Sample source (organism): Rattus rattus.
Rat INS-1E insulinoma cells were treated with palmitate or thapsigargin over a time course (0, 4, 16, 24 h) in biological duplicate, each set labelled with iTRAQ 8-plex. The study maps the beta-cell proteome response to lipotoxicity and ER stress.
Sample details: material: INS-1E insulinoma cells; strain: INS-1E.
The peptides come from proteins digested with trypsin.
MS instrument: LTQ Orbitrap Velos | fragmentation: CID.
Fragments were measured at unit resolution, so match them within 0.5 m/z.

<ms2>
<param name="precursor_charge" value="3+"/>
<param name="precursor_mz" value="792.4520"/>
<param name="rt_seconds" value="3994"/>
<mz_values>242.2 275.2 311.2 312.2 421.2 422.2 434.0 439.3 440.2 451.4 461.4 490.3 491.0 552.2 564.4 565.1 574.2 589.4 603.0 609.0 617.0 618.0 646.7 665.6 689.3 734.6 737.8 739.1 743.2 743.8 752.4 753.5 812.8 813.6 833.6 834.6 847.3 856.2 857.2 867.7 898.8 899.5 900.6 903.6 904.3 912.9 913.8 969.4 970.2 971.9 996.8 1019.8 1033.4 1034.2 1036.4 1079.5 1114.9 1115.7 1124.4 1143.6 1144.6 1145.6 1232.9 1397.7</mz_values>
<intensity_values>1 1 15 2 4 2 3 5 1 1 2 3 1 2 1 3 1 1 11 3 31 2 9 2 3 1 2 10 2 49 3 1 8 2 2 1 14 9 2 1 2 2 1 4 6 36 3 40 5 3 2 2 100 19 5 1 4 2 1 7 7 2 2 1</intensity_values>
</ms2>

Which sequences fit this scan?
[+304.2054]-EK[+304.2054]LGPVPFFSLLQYE
Match confidence: 99%

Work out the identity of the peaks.
311.2 y(2) | 421.2 y(3)-H2O | 439.3 y(3) | 440.2 y(3) iso1 | 552.2 y(4) | 617.0 b(6)++ | 739.1 b(8)++ | 752.4 y(6) | 753.5 y(6) iso1 | 812.8 b(9)++ | 847.3 b(10)-H2O++ | 856.2 b(10)++ | 899.5 y(7) | 900.6 y(7) iso1 | 903.6 b(11)-H2O++ | 912.9 b(11)++ | 969.4 b(12)++ | 971.9 y(14)++ | 1033.4 b(13)++ | 1114.9 b(14)++ | 1143.6 y(9) | 1144.6 y(9) iso1